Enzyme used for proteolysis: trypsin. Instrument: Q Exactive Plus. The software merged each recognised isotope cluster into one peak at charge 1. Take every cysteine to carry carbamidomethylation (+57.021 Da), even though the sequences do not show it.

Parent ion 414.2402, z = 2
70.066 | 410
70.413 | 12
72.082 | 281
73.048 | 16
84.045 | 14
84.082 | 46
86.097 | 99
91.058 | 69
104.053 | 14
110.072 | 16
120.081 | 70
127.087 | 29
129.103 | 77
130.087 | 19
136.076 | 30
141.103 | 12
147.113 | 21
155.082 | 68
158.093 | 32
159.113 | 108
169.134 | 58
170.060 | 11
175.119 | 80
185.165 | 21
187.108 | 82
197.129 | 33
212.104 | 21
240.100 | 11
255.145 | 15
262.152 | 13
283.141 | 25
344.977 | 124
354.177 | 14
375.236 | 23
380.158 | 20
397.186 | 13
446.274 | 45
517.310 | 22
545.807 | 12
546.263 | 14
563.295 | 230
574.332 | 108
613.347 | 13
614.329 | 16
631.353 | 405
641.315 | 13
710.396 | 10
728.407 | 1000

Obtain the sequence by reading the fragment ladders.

Precursor neutral mass is 826.466 Da (m/z 414.2402, charge state 2+).

y series (read from the C-terminus; start 19.018, water plus a proton):
y1 175.119: +156.101 = R
y2 262.152: +87.033 = S
y3 375.236: +113.084 = L/I
y4 446.274: +71.038 = A
y5 517.310: +71.036 = A
y6 574.332: +57.022 = G
y7 631.353: +57.021 = G
y8 728.407: +97.054 = P
Spacing between the final y ion and MH+: 99.07 = V

The spectrum is assigned to VPGGAALSR, calculated mass 826.466 Da. The steps do not tell L from I, so the letters chosen there are not shown by the ladders.

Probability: 99%
Labelled peaks:
imm P 70.066
imm V 72.082
imm L/I 86.097
PG-CO internal 127.087
PG internal 155.082
y1-NH3 158.093
a2 169.134
y1 175.119
b2 197.129
PGG internal 212.104
y2 262.152
PGGA internal 283.141
PGGAA internal 354.177
y3 375.236
y4 446.274
y5 517.310
y6 574.332
y7-H2O 613.347
y7-NH3 614.329
y7 631.353
y8-H2O 710.396
y8 728.407